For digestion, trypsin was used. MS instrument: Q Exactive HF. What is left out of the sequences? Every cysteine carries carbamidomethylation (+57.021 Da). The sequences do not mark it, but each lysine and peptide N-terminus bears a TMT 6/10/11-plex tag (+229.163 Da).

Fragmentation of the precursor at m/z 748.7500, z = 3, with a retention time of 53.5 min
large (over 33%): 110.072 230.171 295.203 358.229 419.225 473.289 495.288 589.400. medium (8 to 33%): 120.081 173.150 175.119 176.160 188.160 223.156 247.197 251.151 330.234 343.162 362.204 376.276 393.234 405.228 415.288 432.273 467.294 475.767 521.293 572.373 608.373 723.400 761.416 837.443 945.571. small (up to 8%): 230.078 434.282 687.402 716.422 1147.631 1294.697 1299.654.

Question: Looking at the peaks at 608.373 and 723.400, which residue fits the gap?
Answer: With a residue mass of 115.027, aspartate (D) matches the gap of 115.027.

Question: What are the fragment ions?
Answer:
mz,ion
175.119,y1
589.400,y3
295.203,y3 2+
945.571,y6
473.289,y6 2+
1147.631,y8
1294.697,y9
761.416,y11 2+
358.229,b1
495.288,b2
608.373,b3
723.400,b4
362.204,b4 2+
837.443,b5
419.225,b5 2+
475.767,b6 2+
1299.654,b9
572.373,y3-NH3
687.402,y4-NH3
330.234,a1
467.294,a2
223.156,internal HI-CO
230.078,internal DN
251.151,internal HI
343.162,internal IDN
415.288,internal GK
110.072,imm(H)
120.081,imm(F)
230.171,tag ion

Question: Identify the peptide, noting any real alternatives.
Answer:
* QHIDNLFSDLQDGKR 90%

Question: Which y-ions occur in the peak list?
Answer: y1, y3, y6, y8, y9 and y11.

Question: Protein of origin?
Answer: Dystrophin (Dmd, P11531), residues 35 to 49.

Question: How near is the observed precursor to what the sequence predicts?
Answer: Calculated m/z: 748.7428; error: +9.7 ppm.